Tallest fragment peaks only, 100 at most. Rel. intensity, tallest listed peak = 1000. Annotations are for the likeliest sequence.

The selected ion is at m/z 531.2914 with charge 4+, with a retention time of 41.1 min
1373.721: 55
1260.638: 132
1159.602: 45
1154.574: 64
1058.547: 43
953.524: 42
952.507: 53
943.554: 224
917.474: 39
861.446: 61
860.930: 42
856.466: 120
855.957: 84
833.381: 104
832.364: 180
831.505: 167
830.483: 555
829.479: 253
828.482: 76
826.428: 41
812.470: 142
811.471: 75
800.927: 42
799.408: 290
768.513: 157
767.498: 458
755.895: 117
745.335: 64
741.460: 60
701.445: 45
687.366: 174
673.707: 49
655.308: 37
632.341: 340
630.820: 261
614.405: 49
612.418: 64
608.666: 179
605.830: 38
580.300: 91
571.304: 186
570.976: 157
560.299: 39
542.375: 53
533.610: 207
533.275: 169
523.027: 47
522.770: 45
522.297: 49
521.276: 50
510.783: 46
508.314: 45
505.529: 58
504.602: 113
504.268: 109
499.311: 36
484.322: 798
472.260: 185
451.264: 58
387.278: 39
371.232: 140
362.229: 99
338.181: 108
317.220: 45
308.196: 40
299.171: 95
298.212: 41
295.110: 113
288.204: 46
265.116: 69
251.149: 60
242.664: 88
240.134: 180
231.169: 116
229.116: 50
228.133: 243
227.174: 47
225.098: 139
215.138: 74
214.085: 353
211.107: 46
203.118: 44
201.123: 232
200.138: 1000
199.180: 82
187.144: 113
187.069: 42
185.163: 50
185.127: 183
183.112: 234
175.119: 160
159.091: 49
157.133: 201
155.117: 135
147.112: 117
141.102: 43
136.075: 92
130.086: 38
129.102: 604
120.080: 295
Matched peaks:
y1 +R 175.119
y2 +L 288.204
y3 +V 387.278
y4 +P 484.322
y4²⁺ 242.664
y5 +K 612.418
y6 +E 741.460
y6²⁺ 371.232
y8²⁺ +SD 472.260
y9 +D 1058.547
y10 +T 1159.602
y10²⁺ 580.300
y11 +T 1260.638
y11²⁺ 630.820
y12 +I 1373.721
y12²⁺ 687.366
y13²⁺ +H 755.895
y13³⁺ 504.268
y14²⁺ +S 799.408
y14³⁺ 533.275
y15²⁺ +I 855.957
y15³⁺ 570.976
y16³⁺ +L 608.666
y17³⁺ +A 632.341
b2 +NL 228.133
b3 +A 299.171
y6-H2O²⁺ 362.229
y10-H2O²⁺ 571.304
b2-NH3 211.107
b5-NH3 508.314
a2 200.138
internal-LA-CO 157.133
internal-IS-H2O 183.112
internal-LA 185.127
internal-IT-CO 187.144
internal-LI-CO 199.180
internal-IS 201.123
internal-IT 215.138
internal-SH 225.098
internal-LI 227.174
internal-HI 251.149
internal-LAL 298.212
internal-ISH 338.181
internal-LISH 451.264
y13³⁺ isotope 504.602
y14³⁺ isotope 533.610
y15²⁺ isotope 856.466
Ranked matches: {"NLALISHITTDSDEKPVLR": 0.99}
Chemical formula: C92H156N26O31; Calculated mass: 2121.1430 Da; Precursor mass error: -3.1 ppm; Explained intensity: 56%; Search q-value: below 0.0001; Protein match: DNA-directed RNA polymerase subunit beta (rpc-2, Q27492); Position in protein: 508-526; Taxon: Caenorhabditis elegans; Order taken from the database: N1-L2, S12-D13

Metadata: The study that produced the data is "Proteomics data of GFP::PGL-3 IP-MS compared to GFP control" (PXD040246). The sample material stems from Caenorhabditis elegans. Digestion protease: trypsin. These are HCD spectra acquired on Orbitrap Exploris 480.